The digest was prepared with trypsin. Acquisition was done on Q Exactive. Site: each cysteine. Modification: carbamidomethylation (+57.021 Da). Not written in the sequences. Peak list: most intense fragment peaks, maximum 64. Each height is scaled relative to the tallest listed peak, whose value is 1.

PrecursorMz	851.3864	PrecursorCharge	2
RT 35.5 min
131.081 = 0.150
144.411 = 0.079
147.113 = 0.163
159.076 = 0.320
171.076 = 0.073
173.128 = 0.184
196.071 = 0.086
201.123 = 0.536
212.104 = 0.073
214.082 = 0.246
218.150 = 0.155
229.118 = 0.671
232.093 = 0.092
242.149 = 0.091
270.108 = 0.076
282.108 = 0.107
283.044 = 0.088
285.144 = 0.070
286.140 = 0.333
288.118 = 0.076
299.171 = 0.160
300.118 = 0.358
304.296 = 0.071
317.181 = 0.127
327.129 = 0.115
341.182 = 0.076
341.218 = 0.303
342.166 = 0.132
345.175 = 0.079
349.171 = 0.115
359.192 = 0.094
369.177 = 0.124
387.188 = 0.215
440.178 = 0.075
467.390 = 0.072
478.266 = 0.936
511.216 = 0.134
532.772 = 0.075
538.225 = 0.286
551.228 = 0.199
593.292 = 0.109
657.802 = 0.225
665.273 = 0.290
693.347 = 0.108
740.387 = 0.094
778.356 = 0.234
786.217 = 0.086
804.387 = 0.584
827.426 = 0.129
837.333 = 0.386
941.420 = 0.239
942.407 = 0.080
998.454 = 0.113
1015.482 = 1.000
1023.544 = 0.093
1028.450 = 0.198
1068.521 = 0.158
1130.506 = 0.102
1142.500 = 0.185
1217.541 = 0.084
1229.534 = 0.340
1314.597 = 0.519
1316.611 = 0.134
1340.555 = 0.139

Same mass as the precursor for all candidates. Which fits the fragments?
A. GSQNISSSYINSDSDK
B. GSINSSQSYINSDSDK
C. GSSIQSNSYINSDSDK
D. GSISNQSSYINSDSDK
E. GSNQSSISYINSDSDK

Option C.

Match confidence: 90%
Explained peaks: 147.11 [y1]; 214.08 [b3-H2O]; 232.09 [b3]; 317.18 [a4]; 345.18 [b4]; 349.17 [y3]; 551.23 [y5]; 665.27 [y6]; 778.36 [y7]; 941.42 [y8]; 1028.45 [y9]; 1142.50 [y10]; 1229.53 [y11]; 1340.56 [y12-NH3]
Probably co-isolated: VEGTPSDPNPNDPYAK (2+), giving 218.15 [y2]; 229.12 [b2]; 286.14 [b3]; 387.19 [b4]; 478.27 [y4]; 593.29 [y5]; 804.39 [y7]; 1015.48 [y9]; 1130.51 [y10]; 1217.54 [y11]; 1314.60 [y12]